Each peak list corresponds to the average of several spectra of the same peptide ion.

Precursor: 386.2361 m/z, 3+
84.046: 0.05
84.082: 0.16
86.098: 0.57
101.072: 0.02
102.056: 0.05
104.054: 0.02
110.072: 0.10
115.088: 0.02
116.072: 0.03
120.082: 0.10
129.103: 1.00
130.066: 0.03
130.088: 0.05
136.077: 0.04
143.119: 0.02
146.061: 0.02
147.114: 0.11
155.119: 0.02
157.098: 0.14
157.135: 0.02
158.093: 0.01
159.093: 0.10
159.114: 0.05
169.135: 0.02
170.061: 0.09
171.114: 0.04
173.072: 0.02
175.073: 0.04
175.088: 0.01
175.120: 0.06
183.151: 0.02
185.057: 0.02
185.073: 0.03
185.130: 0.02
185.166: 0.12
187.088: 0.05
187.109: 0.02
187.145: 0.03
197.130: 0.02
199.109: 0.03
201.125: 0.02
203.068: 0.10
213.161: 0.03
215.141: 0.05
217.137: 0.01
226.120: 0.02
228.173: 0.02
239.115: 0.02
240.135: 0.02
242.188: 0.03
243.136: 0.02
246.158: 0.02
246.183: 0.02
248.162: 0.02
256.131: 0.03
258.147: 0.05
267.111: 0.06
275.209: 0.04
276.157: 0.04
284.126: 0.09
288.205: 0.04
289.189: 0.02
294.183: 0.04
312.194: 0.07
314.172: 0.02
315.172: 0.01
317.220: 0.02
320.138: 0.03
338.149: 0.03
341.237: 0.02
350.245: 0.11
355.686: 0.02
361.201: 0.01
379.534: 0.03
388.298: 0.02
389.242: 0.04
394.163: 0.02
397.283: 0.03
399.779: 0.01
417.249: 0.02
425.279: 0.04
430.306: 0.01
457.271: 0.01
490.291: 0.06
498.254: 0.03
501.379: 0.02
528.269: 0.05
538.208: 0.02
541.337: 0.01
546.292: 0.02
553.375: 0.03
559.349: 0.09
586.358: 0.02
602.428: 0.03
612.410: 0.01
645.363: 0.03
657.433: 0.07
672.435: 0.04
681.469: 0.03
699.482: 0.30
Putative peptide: GVDSVPTLLKK [almost certain, 99%]
Modifications: none
Formula: C52H93N13O16
Backbone bonds with an ion: 8 of 10
Species: Escherichia coli
Stretches of unproven order: G1-V2, D3-S4
Marked peaks: a(2) 129.103, imm. L/I 86.098, y(6) 699.482, imm. K-NH3 84.082, b(2) 157.098, y(6) 2+ 350.245, y(1) 147.114, internal DS 203.068, internal PTL 312.194, y(1)-NH3 130.088, internal SV-CO 159.114, internal TL 215.141, internal PTLL 425.279, internal DS-CO 175.073, y(2) 275.209, internal PT-CO 171.114, internal PTL-H2O 294.183, internal TL-CO 187.145, y(5) 602.428, internal PTLLK 553.375, internal LK 242.188, internal PT 199.109, y(6)-H2O 681.469, internal VP-CO 169.135, y(3) 388.298, internal SV 187.109, y(4) 501.379, internal VP 197.130, internal DS-H2O 185.057, y(6)-H2O 2+ 341.237, y(7) 2+ 399.779, y(10)-H2O 2+ 541.337

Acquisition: Source organism: Escherichia coli. Fragmentation by HCD.